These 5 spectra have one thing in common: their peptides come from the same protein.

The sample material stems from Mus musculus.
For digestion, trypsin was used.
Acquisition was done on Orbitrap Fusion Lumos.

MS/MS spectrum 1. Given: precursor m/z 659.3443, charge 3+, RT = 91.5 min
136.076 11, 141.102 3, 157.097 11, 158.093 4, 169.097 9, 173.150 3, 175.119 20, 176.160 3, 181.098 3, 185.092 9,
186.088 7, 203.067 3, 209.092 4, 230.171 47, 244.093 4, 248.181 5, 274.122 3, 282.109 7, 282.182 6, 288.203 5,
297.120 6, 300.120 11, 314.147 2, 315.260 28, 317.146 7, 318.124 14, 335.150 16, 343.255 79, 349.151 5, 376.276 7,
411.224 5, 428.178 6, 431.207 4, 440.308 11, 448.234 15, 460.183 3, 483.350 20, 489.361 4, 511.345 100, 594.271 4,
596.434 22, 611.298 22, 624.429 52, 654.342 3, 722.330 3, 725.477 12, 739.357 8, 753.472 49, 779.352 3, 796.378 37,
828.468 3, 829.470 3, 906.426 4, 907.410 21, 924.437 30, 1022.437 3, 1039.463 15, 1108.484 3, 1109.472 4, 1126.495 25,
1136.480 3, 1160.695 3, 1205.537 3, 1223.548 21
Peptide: [TMT6plex]-LPAIEPSDQGQYLC[Carbamidomethyl]R
Conf.: 99%
Explained peaks:
136.076 11 = imm(Y), 141.102 3 = int(PA-CO), 157.097 11 = int(PS-CO), 158.093 4 = y(1)-NH3, 169.097 9 = int(PA), 173.150 3 = none, 175.119 20 = y(1), 176.160 3 = none, 181.098 3 = none, 185.092 9 = int(PS),
186.088 7 = int(QG), 203.067 3 = int(SD), 209.092 4 = none, 230.171 47 = whole tag, 244.093 4 = int(DQ), 248.181 5 = none, 274.122 3 = int(LC[Carbamidomethyl]), 282.109 7 = int(PSD-H2O), 282.182 6 = int(PAI), 288.203 5 = none,
297.120 6 = none, 300.120 11 = int(PSD), 314.147 2 = int(QGQ), 315.260 28 = a(1), 317.146 7 = none, 318.124 14 = y(2)-NH3, 335.150 16 = y(2), 343.255 79 = b(1), 349.151 5 = int(GQY), 376.276 7 = none,
411.224 5 = int(PAIE), 428.178 6 = int(PSDQ), 431.207 4 = y(3)-NH3, 440.308 11 = b(2), 448.234 15 = y(3), 460.183 3 = none, 483.350 20 = a(3), 489.361 4 = none, 511.345 100 = b(3), 594.271 4 = y(4)-NH3,
596.434 22 = a(4), 611.298 22 = y(4), 624.429 52 = b(4), 654.342 3 = none, 722.330 3 = y(5)-NH3, 725.477 12 = a(5), 739.357 8 = y(5), 753.472 49 = b(5), 779.352 3 = y(6)-NH3, 796.378 37 = y(6),
828.468 3 = none, 829.470 3 = none, 906.426 4 = none, 907.410 21 = y(7)-NH3, 924.437 30 = y(7), 1022.437 3 = y(8)-NH3, 1039.463 15 = y(8), 1108.484 3 = y(9)-H2O, 1109.472 4 = y(9)-NH3, 1126.495 25 = y(9),
1136.480 3 = none, 1160.695 3 = none, 1205.537 3 = y(10)-H2O, 1223.548 21 = y(10)

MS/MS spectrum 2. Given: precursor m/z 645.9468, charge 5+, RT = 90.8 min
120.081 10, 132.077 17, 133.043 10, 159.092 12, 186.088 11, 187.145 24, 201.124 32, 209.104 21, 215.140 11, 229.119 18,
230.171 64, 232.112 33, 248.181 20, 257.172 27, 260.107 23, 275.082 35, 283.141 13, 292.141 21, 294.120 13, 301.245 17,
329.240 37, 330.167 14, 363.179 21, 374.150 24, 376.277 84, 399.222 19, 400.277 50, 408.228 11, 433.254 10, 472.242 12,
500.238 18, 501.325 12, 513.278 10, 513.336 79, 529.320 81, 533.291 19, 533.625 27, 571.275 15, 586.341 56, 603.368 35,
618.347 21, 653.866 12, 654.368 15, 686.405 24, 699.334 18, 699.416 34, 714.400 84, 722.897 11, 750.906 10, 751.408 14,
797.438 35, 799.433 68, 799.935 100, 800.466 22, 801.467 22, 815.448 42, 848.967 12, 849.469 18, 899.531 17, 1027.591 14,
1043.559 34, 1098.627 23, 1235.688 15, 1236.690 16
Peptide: [TMT6plex]-VAEGQTLDLNC[Carbamidomethyl]VVPGHAHAQVTWHK[TMT6plex]
Conf.: 99%
Explained peaks:
120.081 10 = none, 132.077 17 = none, 133.043 10 = imm(C(cam)), 159.092 12 = imm(W), 186.088 11 = int(GQ), 187.145 24 = int(TL-CO), 201.124 32 = int(VT), 209.104 21 = int(HA), 215.140 11 = int(TL), 229.119 18 = int(LD),
230.171 64 = whole tag, 232.112 33 = int(C[Carbamidomethyl]V-CO), 248.181 20 = none, 257.172 27 = y(2)^2+, 260.107 23 = int(C[Carbamidomethyl]V), 275.082 35 = int(NC[Carbamidomethyl]), 283.141 13 = none, 292.141 21 = int(PGH), 294.120 13 = none, 301.245 17 = a(1),
329.240 37 = b(1), 330.167 14 = int(TLD), 363.179 21 = int(PGHA), 374.150 24 = int(NC[Carbamidomethyl]V), 376.277 84 = y(1), 399.222 19 = none, 400.277 50 = b(2), 408.228 11 = none, 433.254 10 = none, 472.242 12 = none,
500.238 18 = int(PGHAH), 501.325 12 = a(3), 513.278 10 = none, 513.336 79 = y(2), 529.320 81 = b(3), 533.291 19 = y(12)^3+, 533.625 27 = y(12)^3+ M+1, 571.275 15 = int(PGHAHA), 586.341 56 = b(4), 603.368 35 = none,
618.347 21 = y(8)^2+, 653.866 12 = y(9)^2+, 654.368 15 = y(9)^2+ M+1, 686.405 24 = a(5), 699.334 18 = none, 699.416 34 = y(3), 714.400 84 = b(5), 722.897 11 = none, 750.906 10 = y(11)^2+, 751.408 14 = y(11)^2+ M+1,
797.438 35 = b(6)-H2O, 799.433 68 = y(12)^2+, 799.935 100 = y(12)^2+ M+1, 800.466 22 = y(4), 801.467 22 = y(4) M+1, 815.448 42 = b(6), 848.967 12 = y(13)^2+, 849.469 18 = y(13)^2+ M+1, 899.531 17 = y(5), 1027.591 14 = y(6),
1043.559 34 = b(8), 1098.627 23 = y(7), 1235.688 15 = y(8), 1236.690 16 = y(8) M+1

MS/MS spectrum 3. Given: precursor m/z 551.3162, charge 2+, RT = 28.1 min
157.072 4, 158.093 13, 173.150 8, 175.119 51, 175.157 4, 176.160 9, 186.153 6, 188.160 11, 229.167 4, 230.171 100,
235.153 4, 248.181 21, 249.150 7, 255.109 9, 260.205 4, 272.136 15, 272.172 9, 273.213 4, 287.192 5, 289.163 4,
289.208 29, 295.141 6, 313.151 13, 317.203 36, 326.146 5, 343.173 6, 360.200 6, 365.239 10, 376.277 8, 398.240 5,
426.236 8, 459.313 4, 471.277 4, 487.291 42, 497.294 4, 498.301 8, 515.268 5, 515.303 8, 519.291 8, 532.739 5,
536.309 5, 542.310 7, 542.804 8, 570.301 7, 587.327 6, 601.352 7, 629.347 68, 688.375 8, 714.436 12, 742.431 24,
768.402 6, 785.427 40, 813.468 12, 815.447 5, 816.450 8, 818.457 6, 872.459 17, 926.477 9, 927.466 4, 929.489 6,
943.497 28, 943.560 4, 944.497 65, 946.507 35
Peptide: [TMT6plex]-SPTNLANR
Conf.: 99%
Explained peaks:
157.072 4 = none, 158.093 13 = y(1)-NH3, 173.150 8 = none, 175.119 51 = y(1), 175.157 4 = none, 176.160 9 = none, 186.153 6 = none, 188.160 11 = none, 229.167 4 = none, 230.171 100 = whole tag,
235.153 4 = none, 248.181 21 = none, 249.150 7 = none, 255.109 9 = none, 260.205 4 = none, 272.136 15 = y(2)-NH3, 272.172 9 = none, 273.213 4 = none, 287.192 5 = none, 289.163 4 = y(2),
289.208 29 = a(1), 295.141 6 = int(PTN-H2O), 313.151 13 = int(PTN), 317.203 36 = b(1), 326.146 5 = none, 343.173 6 = y(3)-NH3, 360.200 6 = y(3), 365.239 10 = none, 376.277 8 = none, 398.240 5 = none,
426.236 8 = int(PTNL), 459.313 4 = none, 471.277 4 = none, 487.291 42 = none, 497.294 4 = b(3)-H2O, 498.301 8 = none, 515.268 5 = none, 515.303 8 = b(3), 519.291 8 = none, 532.739 5 = none,
536.309 5 = none, 542.310 7 = prec-H2O^2+, 542.804 8 = prec-NH3^2+, 570.301 7 = y(5)-NH3, 587.327 6 = y(5), 601.352 7 = a(4), 629.347 68 = b(4), 688.375 8 = y(6), 714.436 12 = a(5), 742.431 24 = b(5),
768.402 6 = y(7)-NH3, 785.427 40 = y(7), 813.468 12 = b(6), 815.447 5 = none, 816.450 8 = none, 818.457 6 = none, 872.459 17 = none, 926.477 9 = none, 927.466 4 = none, 929.489 6 = none,
943.497 28 = none, 943.560 4 = none, 944.497 65 = none, 946.507 35 = none

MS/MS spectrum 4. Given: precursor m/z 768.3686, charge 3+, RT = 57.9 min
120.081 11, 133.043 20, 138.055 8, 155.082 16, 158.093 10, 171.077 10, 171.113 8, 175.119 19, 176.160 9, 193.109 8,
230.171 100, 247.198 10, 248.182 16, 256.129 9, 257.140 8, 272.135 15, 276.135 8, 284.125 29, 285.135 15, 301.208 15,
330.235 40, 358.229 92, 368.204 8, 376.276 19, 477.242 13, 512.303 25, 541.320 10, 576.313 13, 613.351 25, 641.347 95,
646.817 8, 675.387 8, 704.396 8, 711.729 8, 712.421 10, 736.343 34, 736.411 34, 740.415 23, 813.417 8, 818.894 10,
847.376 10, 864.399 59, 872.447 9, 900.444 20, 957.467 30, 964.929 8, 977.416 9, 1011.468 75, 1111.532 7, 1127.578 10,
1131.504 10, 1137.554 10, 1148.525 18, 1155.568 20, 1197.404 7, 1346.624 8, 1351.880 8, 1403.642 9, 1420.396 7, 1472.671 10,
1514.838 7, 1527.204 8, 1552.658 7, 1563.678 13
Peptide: [TMT6plex]-QPGEVC[Carbamidomethyl]GPTHFQC[Carbamidomethyl]VSTNR
Conf.: 99%
Explained peaks:
120.081 11 = imm(F), 133.043 20 = imm(C(cam)), 138.055 8 = none, 155.082 16 = int(PG), 158.093 10 = y(1)-NH3, 171.077 10 = none, 171.113 8 = none, 175.119 19 = y(1), 176.160 9 = none, 193.109 8 = none,
230.171 100 = whole tag, 247.198 10 = none, 248.182 16 = none, 256.129 9 = int(GPT), 257.140 8 = int(HF-CO), 272.135 15 = y(2)-NH3, 276.135 8 = int(FQ), 284.125 29 = int(PGE), 285.135 15 = int(HF), 301.208 15 = none,
330.235 40 = a(1), 358.229 92 = b(1), 368.204 8 = none, 376.276 19 = none, 477.242 13 = y(4), 512.303 25 = b(3), 541.320 10 = none, 576.313 13 = y(5), 613.351 25 = a(4), 641.347 95 = b(4),
646.817 8 = b(10)^2+, 675.387 8 = none, 704.396 8 = none, 711.729 8 = none, 712.421 10 = a(5), 736.343 34 = y(6), 736.411 34 = none, 740.415 23 = b(5), 813.417 8 = none, 818.894 10 = none,
847.376 10 = y(7)-NH3, 864.399 59 = y(7), 872.447 9 = a(6), 900.444 20 = b(6), 957.467 30 = b(7), 964.929 8 = y(17)-NH3^2+, 977.416 9 = none, 1011.468 75 = y(8), 1111.532 7 = none, 1127.578 10 = a(9),
1131.504 10 = y(9)-NH3, 1137.554 10 = b(9)-H2O, 1148.525 18 = y(9), 1155.568 20 = b(9), 1197.404 7 = none, 1346.624 8 = y(11), 1351.880 8 = none, 1403.642 9 = y(12), 1420.396 7 = none, 1472.671 10 = none,
1514.838 7 = none, 1527.204 8 = none, 1552.658 7 = none, 1563.678 13 = y(13)

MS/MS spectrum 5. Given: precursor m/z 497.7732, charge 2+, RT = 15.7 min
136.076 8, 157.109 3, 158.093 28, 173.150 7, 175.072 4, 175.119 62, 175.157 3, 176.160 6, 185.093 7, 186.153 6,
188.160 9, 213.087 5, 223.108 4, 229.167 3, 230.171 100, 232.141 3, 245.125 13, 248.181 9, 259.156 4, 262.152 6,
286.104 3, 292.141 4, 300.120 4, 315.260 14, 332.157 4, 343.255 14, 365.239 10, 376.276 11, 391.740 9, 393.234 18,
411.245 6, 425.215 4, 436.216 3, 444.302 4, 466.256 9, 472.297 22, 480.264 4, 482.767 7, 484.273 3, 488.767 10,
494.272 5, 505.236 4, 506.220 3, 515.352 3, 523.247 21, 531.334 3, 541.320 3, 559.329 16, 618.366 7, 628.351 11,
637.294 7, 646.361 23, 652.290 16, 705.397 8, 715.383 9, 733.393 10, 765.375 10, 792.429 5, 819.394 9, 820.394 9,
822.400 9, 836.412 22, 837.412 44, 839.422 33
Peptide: [TMT6plex]-IESSSSR
Conf.: 99%
Explained peaks:
136.076 8 = none, 157.109 3 = y(1)-H2O, 158.093 28 = y(1)-NH3, 173.150 7 = none, 175.072 4 = int(SS), 175.119 62 = y(1), 175.157 3 = none, 176.160 6 = none, 185.093 7 = none, 186.153 6 = none,
188.160 9 = none, 213.087 5 = none, 223.108 4 = none, 229.167 3 = none, 230.171 100 = whole tag, 232.141 3 = none, 245.125 13 = y(2)-NH3, 248.181 9 = none, 259.156 4 = none, 262.152 6 = y(2),
286.104 3 = none, 292.141 4 = none, 300.120 4 = none, 315.260 14 = a(1), 332.157 4 = y(3)-NH3, 343.255 14 = b(1), 365.239 10 = none, 376.276 11 = none, 391.740 9 = none, 393.234 18 = none,
411.245 6 = none, 425.215 4 = none, 436.216 3 = y(4), 444.302 4 = a(2), 466.256 9 = none, 472.297 22 = b(2), 480.264 4 = none, 482.767 7 = none, 484.273 3 = none, 488.767 10 = prec-H2O^2+,
494.272 5 = none, 505.236 4 = y(5)-H2O, 506.220 3 = y(5)-NH3, 515.352 3 = none, 523.247 21 = y(5), 531.334 3 = a(3), 541.320 3 = b(3)-H2O, 559.329 16 = b(3), 618.366 7 = a(4), 628.351 11 = b(4)-H2O,
637.294 7 = none, 646.361 23 = b(4), 652.290 16 = y(6), 705.397 8 = a(5), 715.383 9 = b(5)-H2O, 733.393 10 = b(5), 765.375 10 = none, 792.429 5 = none, 819.394 9 = none, 820.394 9 = none,
822.400 9 = none, 836.412 22 = none, 837.412 44 = none, 839.422 33 = none

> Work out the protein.
Basement membrane-specific heparan sulfate proteoglycan core protein (Hspg2, Q05793).